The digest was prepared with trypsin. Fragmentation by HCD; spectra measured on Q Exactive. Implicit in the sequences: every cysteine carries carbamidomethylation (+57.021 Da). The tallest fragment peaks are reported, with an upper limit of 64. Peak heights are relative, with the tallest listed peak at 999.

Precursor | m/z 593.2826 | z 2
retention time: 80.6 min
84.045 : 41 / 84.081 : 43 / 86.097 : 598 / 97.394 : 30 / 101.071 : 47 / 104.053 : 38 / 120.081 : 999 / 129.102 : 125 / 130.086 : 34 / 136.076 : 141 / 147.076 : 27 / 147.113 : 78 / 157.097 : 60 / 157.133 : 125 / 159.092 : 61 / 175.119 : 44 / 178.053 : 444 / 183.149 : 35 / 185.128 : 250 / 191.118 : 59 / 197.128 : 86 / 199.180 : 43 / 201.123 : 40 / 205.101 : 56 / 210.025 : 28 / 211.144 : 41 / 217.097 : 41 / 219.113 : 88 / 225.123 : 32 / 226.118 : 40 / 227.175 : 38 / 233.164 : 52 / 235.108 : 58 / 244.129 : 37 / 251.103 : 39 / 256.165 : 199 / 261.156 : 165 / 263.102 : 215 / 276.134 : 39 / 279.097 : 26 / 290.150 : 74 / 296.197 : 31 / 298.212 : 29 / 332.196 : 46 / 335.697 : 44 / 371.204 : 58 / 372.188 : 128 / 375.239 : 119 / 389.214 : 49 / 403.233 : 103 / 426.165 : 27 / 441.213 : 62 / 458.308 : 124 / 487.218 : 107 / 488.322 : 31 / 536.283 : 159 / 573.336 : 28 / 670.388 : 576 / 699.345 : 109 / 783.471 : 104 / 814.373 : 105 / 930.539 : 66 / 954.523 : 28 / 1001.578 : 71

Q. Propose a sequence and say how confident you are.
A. [-17.0265]-QLFDYFQNK - 99%

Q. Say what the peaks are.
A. 84.045 a1, 84.081 Imm-K-NH3, 86.097 Imm-L/I, 101.071 Imm-Q, 120.081 Imm-F, 129.102 y1-H2O, 130.086 y1-NH3, 136.076 Imm-Y, 147.113 y1, 197.128 a2, 225.123 b2, 235.108 internal FD-CO, 244.129 y2-NH3, 251.103 internal DY-CO, 261.156 y2, 263.102 internal FD, 276.134 internal FQ, 279.097 internal DY, 371.204 y3-H2O, 372.188 b3, 389.214 y3, 426.165 internal FDY, 487.218 b4, 536.283 y4, 699.345 y5, 814.373 y6
Another precursor seems to contribute: LAAFIPDLLGR, 2+, precursor 593.35. Ions: 175.119 y1, 185.128 b2, 256.165 b3, 403.233 b4, 458.308 y4, 573.336 y5, 670.388 y6, 783.471 y7, 930.539 y8, 1001.578 y9